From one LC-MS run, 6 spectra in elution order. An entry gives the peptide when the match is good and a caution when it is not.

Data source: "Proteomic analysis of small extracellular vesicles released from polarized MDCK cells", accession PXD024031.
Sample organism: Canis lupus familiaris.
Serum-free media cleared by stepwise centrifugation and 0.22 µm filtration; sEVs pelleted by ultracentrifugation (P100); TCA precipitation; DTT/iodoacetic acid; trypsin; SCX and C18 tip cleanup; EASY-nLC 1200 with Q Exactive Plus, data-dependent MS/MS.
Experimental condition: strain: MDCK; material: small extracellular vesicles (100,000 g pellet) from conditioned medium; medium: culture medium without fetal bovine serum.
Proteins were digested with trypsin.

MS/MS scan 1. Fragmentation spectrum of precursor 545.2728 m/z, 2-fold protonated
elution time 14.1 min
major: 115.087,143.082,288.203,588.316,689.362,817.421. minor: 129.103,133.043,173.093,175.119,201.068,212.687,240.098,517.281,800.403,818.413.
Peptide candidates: {"AAEQTANDLR at M+1": 0.99}
Modifications: none
Protein's organism: Canis lupus
Residues the ladder does not order: N7-D8
Marked peaks:
- y2+, 288.203
- b2+, 143.082
- y6+, 689.362
- y7+, 817.421
- y5+, 588.316
- a2+, 115.087
- y1+, 175.119
- y7-NH3+, 800.403
- y4+, 517.281
- int(TA), 173.093

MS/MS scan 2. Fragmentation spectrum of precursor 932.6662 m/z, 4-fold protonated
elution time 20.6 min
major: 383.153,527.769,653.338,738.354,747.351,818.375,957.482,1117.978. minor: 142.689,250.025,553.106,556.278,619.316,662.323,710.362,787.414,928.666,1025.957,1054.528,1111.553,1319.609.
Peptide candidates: {"VGDRGPAGP(ox)P(ox)GGP(ox)GDKGDP(ox)GEDGQP(ox)GPDGPP(ox)GPAGTTGQR": 0.30, "something else": 0.70}
Marked peaks:
- y16++, 747.351
- y11++, 527.769
- b24++, 1117.978
- y10+, 957.482
- y16-H2O++, 738.354
- b7+, 653.338
- b18++, 818.375
- y8+, 787.414
- y12+, 1111.553
- y14++, 662.323
- b8+, 710.362
- y6+, 619.316
- y11+, 1054.528
- y12++, 556.278

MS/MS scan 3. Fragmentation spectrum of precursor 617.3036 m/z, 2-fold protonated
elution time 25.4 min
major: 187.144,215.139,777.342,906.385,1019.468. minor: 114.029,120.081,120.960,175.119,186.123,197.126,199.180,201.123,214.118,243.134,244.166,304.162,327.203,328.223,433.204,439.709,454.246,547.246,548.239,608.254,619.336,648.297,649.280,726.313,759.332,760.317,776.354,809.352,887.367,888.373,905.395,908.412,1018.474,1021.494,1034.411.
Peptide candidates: {"TLIEQTN(deam)EER": 0.85, "TLIEQ(deam)TNEER": 0.10}
Modifications: deamidation on N7
Protein's organism: Canis lupus
Residues the ladder does not order: T1-L2
Marked peaks (best match):
- a2+, 187.144
- b2+, 215.139
- y8+, 1019.468
- y7+, 906.385
- y6+, 777.342
- y5+, 649.280
- y1+, 175.119
- y2+, 304.162
- int(IE), 243.134
- y7-H2O+, 888.373
- y6-NH3+, 760.317
- y3+, 433.204
- y6-H2O+, 759.332
- b3+, 328.223
- y4+, 548.239
- b2-H2O+, 197.126

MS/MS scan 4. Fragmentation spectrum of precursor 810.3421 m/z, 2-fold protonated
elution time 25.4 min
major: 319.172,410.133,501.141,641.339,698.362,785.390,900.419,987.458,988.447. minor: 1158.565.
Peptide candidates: {"EGDC(cam)GLSDSGPPGASGR at M+1": 0.90}
Modifications: carbamidomethylation on C4
Residues the ladder does not order: E1-L6, P11-A14, S15-R17
Marked peaks:
- y11+, 987.458
- y9+, 785.390
- y8+, 698.362
- y7+, 641.339
- y10+, 900.419
- b5-H2O+, 501.141
- y3+, 319.172

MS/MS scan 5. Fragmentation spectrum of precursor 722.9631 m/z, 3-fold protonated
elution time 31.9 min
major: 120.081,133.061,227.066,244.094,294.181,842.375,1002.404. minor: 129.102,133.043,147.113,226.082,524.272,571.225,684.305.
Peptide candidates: {"DQEC(cam)NKFNQC(cam)GTC(cam)TEFK at M+1": 0.90}
Modifications: carbamidomethylation on C4, carbamidomethylation on C10 and carbamidomethylation on C13
Residues the ladder does not order: D1-Q2, E3-Q9, G11-T12, T14-E15
Marked peaks:
- b2+, 244.094
- y8+, 1002.404
- y7+, 842.375
- y2+, 294.181
- F immonium, 120.081
- b2-NH3+, 227.066
- y1-H2O+, 129.102
- b2-H2O+, 226.082
- y5+, 684.305
- y4+, 524.272
- C(cam) immonium, 133.043
- y1+, 147.113

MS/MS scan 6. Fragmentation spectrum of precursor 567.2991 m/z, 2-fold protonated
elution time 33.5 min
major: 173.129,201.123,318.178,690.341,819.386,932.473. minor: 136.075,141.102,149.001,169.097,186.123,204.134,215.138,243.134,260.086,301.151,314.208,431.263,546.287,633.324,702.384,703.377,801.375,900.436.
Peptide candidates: {"SLIEGSDLNGK at M+1": 0.99}
Modifications: none
Protein's organism: Canis lupus
Residues the ladder does not order: S1-L2, G10-K11
Marked peaks:
- a2+, 173.129
- b2+, 201.123
- y7+, 690.341
- y8+, 819.386
- y9+, 932.473
- y3+, 318.178
- int(IE-CO), 215.138
- y8-H2O+, 801.375
- int(IE), 243.134
- y2-H2O+, 186.123
- y4+, 431.263
- y3-NH3+, 301.151
- b3+, 314.208
- y2+, 204.134
- y6+, 633.324
- y5+, 546.287
- int(GSD), 260.086